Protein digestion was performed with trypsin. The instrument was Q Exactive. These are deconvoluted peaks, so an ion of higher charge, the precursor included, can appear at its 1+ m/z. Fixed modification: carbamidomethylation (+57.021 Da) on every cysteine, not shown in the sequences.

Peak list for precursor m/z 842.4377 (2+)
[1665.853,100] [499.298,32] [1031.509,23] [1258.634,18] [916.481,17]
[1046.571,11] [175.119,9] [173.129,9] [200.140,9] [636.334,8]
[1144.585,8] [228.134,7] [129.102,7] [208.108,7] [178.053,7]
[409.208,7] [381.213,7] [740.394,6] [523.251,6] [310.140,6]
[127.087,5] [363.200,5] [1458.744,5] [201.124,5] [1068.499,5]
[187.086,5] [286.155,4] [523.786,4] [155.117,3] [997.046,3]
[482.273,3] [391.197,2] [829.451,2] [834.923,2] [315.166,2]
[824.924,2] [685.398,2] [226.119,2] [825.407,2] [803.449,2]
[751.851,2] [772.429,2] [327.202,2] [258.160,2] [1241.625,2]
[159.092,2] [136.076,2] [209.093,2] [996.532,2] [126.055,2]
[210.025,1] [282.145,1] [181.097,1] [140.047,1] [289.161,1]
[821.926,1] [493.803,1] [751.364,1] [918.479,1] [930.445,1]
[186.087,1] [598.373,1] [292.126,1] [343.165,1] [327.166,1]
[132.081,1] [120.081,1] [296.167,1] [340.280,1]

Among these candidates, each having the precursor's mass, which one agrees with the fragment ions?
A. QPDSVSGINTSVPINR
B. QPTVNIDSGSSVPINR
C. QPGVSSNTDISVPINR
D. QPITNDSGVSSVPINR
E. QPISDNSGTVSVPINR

B, QPTVNIDSGSSVPINR. Matched fragment ions of the b and y series: 7 for A, 13 for B, 7 for C, 8 for D and 8 for E.

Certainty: near certain
Fragment matches: y4 (499.298), y10 (1031.509), y12 (1258.634), y9 (916.481), y1 (175.119), TV-CO internal (173.129), NI-CO internal (200.140), b6-NH3 (636.334), y11 (1144.585), NI internal (228.134), b2-H2O (208.108), b4-NH3 (409.208), b5-NH3 (523.251), b3-NH3 (310.140), y14 (1458.744), TV internal (201.124), b11-H2O (1068.499), y4-NH3 (482.273), y8 (829.451), TVN internal (315.166), y6 (685.398), b2 (226.119), y7 (772.429), VNI internal (327.202), b2-NH3 (209.093), y2 (289.161), b7-NH3 (751.364), b3 (327.166)